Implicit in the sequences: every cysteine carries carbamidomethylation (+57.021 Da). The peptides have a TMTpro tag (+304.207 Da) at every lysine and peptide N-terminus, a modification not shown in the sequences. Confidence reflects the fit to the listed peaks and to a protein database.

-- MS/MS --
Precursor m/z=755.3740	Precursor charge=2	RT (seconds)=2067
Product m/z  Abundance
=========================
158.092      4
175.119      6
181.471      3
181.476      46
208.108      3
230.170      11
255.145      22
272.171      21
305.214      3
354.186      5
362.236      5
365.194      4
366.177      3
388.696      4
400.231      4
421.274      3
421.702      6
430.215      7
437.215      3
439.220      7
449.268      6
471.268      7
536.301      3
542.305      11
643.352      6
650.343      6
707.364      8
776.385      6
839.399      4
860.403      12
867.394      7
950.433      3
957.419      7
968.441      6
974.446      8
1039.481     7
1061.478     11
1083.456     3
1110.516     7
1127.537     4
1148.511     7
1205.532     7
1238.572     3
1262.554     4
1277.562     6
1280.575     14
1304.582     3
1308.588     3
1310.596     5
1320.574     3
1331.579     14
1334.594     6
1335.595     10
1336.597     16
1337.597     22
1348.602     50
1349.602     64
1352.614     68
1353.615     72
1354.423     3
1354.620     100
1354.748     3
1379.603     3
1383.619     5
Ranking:
  GSSNGCTAAQPR: 0.99
Elemental formula: C53[13C]7H101N19[15N]2O22S; Monoisotopic mass: 1508.7326 Da; Explained intensity: 26%; Bond coverage: 11 of 11; From protein: BTB/POZ domain-containing protein 8 (Btbd8, D3YUB6); Location: 823-834; Protein's organism: Mus musculus; Observed mass: 1508.733 Da; Order taken from the database: none
Annotation: y1 (175.119) | y2 (272.171) | y3 (400.231) | y4 (471.268) | y5 (542.305) | y6 (643.352) | y8 (860.403) | y9 (974.446) | y10 (1061.478) | y11 (1148.511) | b1 (362.236) | b2 (449.268) | b3 (536.301) | b4 (650.343) | b5 (707.364) | b6 (867.394) | b7 (968.441) | b8 (1039.481) | b9 (1110.516) | b10 (1238.572) | y1-NH3 (158.092) | y2-NH3 (255.145) | y8-H2O^2 (421.702) | y9-NH3 (957.419) | b7-H2O (950.433) | a2 (421.274) | a6 (839.399) | cleaved tag (305.214)

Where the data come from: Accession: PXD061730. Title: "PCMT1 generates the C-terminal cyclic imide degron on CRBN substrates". Organisms in this study: Homo sapiens and Mus musculus. Sample details: run type: fraction series; material: hippocampus; tmt channels: wild type and Crbn knockout mice (4 each); fraction: 14. Digestion enzyme: trypsin. MS instrument: Orbitrap Eclipse | fragmentation: HCD.